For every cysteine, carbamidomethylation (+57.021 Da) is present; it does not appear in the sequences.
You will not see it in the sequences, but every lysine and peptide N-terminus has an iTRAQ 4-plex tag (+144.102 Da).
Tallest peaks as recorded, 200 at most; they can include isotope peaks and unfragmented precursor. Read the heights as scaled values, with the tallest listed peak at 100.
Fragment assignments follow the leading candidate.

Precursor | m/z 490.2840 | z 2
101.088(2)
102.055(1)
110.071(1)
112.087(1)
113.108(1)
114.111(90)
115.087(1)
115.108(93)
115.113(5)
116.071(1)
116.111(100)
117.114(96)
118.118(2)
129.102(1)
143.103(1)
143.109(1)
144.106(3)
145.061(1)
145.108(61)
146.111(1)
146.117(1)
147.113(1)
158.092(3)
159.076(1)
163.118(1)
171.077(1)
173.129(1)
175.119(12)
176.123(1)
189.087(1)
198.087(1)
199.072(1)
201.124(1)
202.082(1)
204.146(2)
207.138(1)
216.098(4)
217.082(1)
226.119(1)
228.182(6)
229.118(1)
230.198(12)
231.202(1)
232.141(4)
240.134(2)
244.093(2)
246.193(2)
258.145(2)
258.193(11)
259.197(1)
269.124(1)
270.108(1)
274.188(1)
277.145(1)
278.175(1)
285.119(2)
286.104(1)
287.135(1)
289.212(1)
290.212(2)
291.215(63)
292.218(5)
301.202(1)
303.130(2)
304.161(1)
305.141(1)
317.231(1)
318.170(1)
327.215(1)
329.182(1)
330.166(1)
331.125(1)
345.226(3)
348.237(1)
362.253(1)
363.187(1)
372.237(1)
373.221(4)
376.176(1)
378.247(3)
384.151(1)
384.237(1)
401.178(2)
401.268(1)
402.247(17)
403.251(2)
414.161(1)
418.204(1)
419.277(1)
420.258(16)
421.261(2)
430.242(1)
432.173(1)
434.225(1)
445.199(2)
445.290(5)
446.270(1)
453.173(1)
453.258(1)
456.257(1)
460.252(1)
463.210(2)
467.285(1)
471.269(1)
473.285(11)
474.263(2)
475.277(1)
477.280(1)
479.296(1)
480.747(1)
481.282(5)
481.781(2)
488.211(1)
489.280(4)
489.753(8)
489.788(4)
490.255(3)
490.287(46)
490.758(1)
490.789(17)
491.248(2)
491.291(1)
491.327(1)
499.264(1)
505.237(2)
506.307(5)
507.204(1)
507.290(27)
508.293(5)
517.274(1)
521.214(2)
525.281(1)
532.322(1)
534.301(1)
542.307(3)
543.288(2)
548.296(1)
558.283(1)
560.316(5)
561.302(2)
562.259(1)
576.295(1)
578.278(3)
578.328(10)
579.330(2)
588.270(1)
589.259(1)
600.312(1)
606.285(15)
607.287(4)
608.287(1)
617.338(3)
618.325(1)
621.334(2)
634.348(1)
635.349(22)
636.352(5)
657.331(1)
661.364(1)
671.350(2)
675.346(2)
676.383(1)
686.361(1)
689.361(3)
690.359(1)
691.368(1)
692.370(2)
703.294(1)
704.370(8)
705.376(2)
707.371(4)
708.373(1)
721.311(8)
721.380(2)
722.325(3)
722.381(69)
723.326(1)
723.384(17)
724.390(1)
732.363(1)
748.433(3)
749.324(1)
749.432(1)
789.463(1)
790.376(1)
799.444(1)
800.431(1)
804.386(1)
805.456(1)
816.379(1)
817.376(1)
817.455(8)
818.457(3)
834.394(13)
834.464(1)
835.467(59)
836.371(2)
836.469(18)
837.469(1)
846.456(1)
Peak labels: 291.215 y1, 420.258 y2, 507.290 y3, 578.328 y4, 635.349 y5, 722.381 y6, 258.193 b1, 345.226 b2, 402.247 b3, 473.285 b4, 560.316 b5, 689.361 b6, 274.188 y1-NH3, 489.280 y3-H2O, 561.302 y4-NH3, 617.338 y5-H2O, 618.325 y5-NH3, 704.370 y6-H2O, 327.215 b2-H2O, 384.237 b3-H2O, 542.307 b5-H2O, 671.350 b6-H2O, 230.198 a1, 317.231 a2, 445.290 a4, 532.322 a5, 661.364 a6, 481.282 p-H2O²⁺, 490.287 p²⁺, 145.061 internal-SG, 159.076 internal-AS, 189.087 internal-SE-CO, 198.087 internal-SGA-H2O, 199.072 internal-SE-H2O, 216.098 internal-SGA, 217.082 internal-SE, 303.130 internal-SGAS, 102.055 E immonium, 145.108 whole tag, 114.111 reporter, 115.108 reporter, 115.113 reporter, 116.111 reporter, 117.114 reporter, 118.118 reporter M+1, 146.111 whole tag M+1, 231.202 a1 M+1, 259.197 b1 M+1, 292.218 y1 M+1, 403.251 b3 M+1, 421.261 y2 M+1, 481.781 p-H2O²⁺ M+1, 490.789 p²⁺ M+1, 491.291 p²⁺ M+2, 508.293 y3 M+1, 579.330 y4 M+1, 636.352 y5 M+1, 690.359 b6 M+1, 691.368 b6 M+2, 705.376 y6-H2O M+1, 723.384 y6 M+1, 724.390 y6 M+2
Sequences that fit: {"ISGASEK": "99%"}
Molecular formula: C36[13C]6H74N10[15N]2O14
Calculated mass: 978.5589 Da
Mass error: -5.6 ppm
Explained intensity: 73%
Cleavages seen: 6 of 6
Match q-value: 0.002
From protein: Glutamate dehydrogenase 1, mitochondrial (Glud1, P26443)
Protein positions: 497-503
Protein's organism: Mus musculus
Order not shown by the fragments: none

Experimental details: The sample derives from Mus musculus. Conditions of this sample: material: sperm; itraq mix: Cmtm4 knockout and wild type. The digest was prepared with trypsin. Source instrument: Q Exactive.